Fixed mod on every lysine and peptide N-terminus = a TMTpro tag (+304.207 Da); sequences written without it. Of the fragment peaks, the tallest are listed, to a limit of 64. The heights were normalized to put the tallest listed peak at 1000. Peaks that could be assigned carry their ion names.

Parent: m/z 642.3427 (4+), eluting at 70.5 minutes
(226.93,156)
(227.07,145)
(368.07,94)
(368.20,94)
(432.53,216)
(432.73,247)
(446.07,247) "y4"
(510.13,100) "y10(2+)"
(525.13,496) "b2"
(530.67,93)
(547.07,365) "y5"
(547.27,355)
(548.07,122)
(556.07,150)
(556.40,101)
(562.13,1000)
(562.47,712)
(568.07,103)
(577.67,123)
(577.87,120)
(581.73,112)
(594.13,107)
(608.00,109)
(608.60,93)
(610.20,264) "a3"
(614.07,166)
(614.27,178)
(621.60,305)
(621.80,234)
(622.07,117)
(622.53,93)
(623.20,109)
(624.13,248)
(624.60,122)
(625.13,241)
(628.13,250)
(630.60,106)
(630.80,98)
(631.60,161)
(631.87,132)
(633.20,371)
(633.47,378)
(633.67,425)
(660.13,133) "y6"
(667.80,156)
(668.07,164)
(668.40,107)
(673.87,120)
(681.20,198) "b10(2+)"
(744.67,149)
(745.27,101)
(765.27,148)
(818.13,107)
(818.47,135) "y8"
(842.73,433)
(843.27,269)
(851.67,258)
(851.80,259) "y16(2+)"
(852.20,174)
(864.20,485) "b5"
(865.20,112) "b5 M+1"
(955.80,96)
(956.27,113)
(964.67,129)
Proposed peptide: GYLPEPVTVTWNSGTLTN[Deamidated]GVR 85%; alternatively anything else 15%
Theoretical neutral mass: 2565.3400 Da
Error: +0.7 ppm
Backbone bonds with an ion: 8 of 20
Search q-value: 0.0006
Precursor neutral mass: 2565.342 Da
Order not shown by the fragments: G1-Y2, L3-E5, P6-T10, N12-S13, G14-T15, N18-R21

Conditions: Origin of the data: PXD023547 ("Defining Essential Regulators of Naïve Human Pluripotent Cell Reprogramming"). Taxon: Homo sapiens. The sample: material: pluripotent stem cell chromatin; extract: anti-PCGF3+5 chromatin immunoprecipitation (RIME). The proteins were cleaved with trypsin. MS2 spectra: CID, acquired on Orbitrap Fusion Lumos. Fragments were measured at unit resolution, so match them within 0.5 m/z.